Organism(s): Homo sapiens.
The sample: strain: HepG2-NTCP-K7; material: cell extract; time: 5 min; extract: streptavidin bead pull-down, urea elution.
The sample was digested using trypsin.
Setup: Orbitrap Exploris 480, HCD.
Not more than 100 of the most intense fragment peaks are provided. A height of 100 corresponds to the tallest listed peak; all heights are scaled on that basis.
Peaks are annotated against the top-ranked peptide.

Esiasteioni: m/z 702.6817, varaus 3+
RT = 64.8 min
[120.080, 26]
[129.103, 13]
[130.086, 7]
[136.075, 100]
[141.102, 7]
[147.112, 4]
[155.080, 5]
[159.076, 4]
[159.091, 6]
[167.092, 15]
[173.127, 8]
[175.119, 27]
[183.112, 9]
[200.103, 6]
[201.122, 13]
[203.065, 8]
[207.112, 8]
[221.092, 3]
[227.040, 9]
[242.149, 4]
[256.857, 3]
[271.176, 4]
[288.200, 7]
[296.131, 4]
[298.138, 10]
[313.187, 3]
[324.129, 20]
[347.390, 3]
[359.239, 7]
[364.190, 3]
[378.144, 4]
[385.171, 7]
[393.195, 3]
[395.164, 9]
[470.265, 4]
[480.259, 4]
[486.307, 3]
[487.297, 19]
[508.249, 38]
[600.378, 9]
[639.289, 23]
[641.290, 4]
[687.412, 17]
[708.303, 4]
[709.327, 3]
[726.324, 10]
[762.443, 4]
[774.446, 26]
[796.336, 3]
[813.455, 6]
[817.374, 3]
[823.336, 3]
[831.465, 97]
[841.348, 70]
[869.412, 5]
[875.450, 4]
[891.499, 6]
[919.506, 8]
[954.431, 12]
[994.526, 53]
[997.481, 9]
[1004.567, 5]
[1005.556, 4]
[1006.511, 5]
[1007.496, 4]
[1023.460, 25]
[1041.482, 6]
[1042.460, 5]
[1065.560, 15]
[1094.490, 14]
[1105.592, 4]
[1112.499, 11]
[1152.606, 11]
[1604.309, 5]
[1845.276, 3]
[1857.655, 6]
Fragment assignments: y1 +R (175.12), y2 +L (288.20), y3 +A (359.24), y4 +Q (487.30), y5 +I (600.38), y6 +S (687.41), y7 +S (774.45), y8 +G (831.47), y9 +Y (994.53), y10 +A (1065.56), y11 +S (1152.61), b2 +(+57.02)-HE (324.13), b3 +A (395.16), b4 +L (508.25), b5 +M (639.29), b6 +S (726.32), b7 +D (841.35), b8 +L (954.43), b10 +SA (1112.50), y2-17 (271.18), y4-17 (470.27), y8-18 (813.46), b6-18 (708.30), b7-18 (823.34), b9-18 (1023.46), b10-18 (1094.49), a1 (167.09), a2 (296.13), SA internal (159.08), LS-28 internal (173.13), LS-18 internal (183.11), QA internal (200.10), LS internal (201.12), SD internal (203.07), YG internal (221.09), IQ internal (242.15), IQA internal (313.19), immonium Y (136.08)
Leading candidate: (+57.02)-HEALMSDLSAYGSSIQALR, probability 55%; else H(+57.02)EALMSDLSAYGSSIQALR, probability 15%
The doubt is over which residue is modified.
Observed mass: 2105.023 Da